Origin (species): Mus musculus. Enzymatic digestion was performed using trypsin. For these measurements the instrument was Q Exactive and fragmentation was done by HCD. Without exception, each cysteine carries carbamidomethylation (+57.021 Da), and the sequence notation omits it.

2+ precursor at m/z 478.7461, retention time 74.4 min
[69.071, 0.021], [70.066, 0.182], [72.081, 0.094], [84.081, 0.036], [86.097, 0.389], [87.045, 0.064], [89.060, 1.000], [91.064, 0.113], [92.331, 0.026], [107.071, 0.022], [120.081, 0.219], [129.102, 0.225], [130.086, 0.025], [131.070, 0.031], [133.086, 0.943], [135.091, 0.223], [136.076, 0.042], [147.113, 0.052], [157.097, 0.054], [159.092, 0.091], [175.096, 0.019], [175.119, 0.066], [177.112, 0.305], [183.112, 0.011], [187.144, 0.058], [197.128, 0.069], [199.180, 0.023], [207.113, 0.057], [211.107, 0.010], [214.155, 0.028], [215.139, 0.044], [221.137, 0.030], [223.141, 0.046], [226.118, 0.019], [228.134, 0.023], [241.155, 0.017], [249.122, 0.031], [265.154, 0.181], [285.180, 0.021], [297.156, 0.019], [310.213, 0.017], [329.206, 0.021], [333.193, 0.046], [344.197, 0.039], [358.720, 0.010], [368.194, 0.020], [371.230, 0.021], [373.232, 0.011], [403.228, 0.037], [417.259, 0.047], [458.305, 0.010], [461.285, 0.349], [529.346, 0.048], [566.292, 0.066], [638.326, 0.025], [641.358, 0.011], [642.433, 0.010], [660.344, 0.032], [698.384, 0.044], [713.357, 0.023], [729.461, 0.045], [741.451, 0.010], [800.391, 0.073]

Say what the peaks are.
175.119 [y1]; 403.228 [y3]; 566.292 [y4]; 713.357 [y5]; 800.391 [y6]; 157.097 [b2]; 226.118 [b3-H2O]; 129.102 [a2]; 72.081 [immonium V]; 86.097 [immonium L/I]; 120.081 [immonium F]; 136.076 [immonium Y]

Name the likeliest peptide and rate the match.
GVSFYLDR, very high
Probable co-eluting peptide: LNSLAIGLR, 2+, precursor 478.80. Ions: 228.134 [b2]; 458.305 [y4]; 529.346 [y5]; 642.433 [y6]; 729.461 [y7]